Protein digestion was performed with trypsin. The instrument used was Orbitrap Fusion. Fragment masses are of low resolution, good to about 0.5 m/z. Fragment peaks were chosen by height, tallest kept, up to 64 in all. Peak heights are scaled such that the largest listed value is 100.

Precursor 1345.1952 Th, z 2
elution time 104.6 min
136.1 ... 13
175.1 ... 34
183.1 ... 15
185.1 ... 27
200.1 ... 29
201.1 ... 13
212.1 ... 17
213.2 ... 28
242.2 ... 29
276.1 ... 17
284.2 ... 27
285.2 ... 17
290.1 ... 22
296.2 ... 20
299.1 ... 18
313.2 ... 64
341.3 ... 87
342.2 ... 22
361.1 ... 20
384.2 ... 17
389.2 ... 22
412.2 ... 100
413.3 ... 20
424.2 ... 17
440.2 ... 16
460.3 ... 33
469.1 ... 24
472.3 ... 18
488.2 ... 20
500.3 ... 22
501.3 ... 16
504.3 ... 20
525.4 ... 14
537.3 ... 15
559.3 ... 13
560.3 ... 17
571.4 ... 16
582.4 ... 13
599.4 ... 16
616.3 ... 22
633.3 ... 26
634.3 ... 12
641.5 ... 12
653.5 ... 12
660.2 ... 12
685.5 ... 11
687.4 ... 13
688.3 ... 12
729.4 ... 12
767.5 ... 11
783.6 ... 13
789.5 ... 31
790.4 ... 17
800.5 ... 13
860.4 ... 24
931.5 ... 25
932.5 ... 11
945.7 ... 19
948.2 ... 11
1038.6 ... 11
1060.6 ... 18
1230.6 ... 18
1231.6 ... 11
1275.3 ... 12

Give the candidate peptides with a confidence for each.
#1 VLQAIGFAPNVEGYGLEAAGVELTDR	0.99

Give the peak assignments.
- 175.1: y1
- 290.1: y2
- 504.3: y4
- 633.3: y5
- 789.5: y7
- 860.4: y8
- 931.5: y9
- 1060.6: y10
- 1230.6: y12
- 945.7: y18++
- 213.2: b2
- 341.3: b3
- 412.2: b4
- 525.4: b5
- 582.4: b6
- 729.4: b7
- 800.5: b8
- 616.3: y5-NH3
- 185.1: a2
- 313.2: a3
- 384.2: a4
- 136.1: Y immonium
- 413.3: b4 M+1
- 634.3: y5 M+1
- 932.5: y9 M+1
- 1231.6: y12 M+1